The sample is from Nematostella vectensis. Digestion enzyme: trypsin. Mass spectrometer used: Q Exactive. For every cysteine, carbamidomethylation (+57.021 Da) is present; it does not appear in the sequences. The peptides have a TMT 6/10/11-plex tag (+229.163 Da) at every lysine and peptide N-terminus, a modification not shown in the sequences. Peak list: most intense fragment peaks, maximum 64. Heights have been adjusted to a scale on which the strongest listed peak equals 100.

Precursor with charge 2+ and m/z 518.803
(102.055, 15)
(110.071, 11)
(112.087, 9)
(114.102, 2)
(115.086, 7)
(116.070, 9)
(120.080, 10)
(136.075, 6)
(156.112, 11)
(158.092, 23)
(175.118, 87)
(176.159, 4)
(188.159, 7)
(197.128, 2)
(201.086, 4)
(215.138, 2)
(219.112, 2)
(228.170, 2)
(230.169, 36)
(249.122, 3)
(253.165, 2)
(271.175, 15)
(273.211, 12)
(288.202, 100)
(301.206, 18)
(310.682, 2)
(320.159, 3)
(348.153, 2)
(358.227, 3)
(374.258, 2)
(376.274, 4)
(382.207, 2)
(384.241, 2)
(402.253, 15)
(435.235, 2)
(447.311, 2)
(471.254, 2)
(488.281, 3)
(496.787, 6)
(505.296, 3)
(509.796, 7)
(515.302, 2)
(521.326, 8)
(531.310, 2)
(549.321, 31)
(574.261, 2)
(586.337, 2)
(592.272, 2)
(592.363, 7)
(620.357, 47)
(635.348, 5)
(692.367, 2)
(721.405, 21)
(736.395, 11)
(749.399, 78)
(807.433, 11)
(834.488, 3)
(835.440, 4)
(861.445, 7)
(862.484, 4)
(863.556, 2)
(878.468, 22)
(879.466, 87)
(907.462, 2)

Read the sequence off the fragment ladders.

A neutral mass of 1035.591 Da follows from the precursor at m/z 518.803 with charge 2+.

Stepping through the y ions from the C-terminus, beginning from water plus a proton (19.018):
y1 175.118: +156.100 = R
y2 288.202: +113.084 = L/I
y4 488.281: +200.079 = a gap that could be A + E
y5 635.348: +147.067 = F
y6 736.395: +101.047 = T
Gap between the last y ion and the whole peptide (MH+): 300.20 = A with the terminal +229.16

b ladder, starting at 1.007 for a proton, read from the N-terminus:
b1 301.206: +300.199 = A with the terminal +229.16
b2 402.253: +101.047 = T
b3 549.321: +147.068 = F
b4 620.357: +71.036 = A
b5 749.399: +129.042 = E
b6 862.484: +113.085 = L/I
Gap between the last b ion and the whole peptide (MH+, less water): 156.10 = R

So the match is ATFAELR, and its mass works out to 1035.592 Da. These steps cannot tell L from I.

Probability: 0.99
Interpreted peaks:
imm E: 102.055
imm R-NH3: 112.087
imm F: 120.080
y1-NH3: 158.092
y1: 175.118
internal AE: 201.086
internal FA: 219.112
intact tag: 230.169
internal TF: 249.122
y2-NH3: 271.175
a1: 273.211
y2: 288.202
b1: 301.206
internal TFA: 320.159
internal FAE: 348.153
a2: 374.258
b2-H2O: 384.241
b2: 402.253
y4-NH3: 471.254
y4: 488.281
precursor-H2O(2+): 509.796
a3: 521.326
b3-H2O: 531.310
b3: 549.321
a4: 592.363
b4: 620.357
y5: 635.348
a5: 721.405
y6: 736.395
b5: 749.399
a6: 834.488
b6: 862.484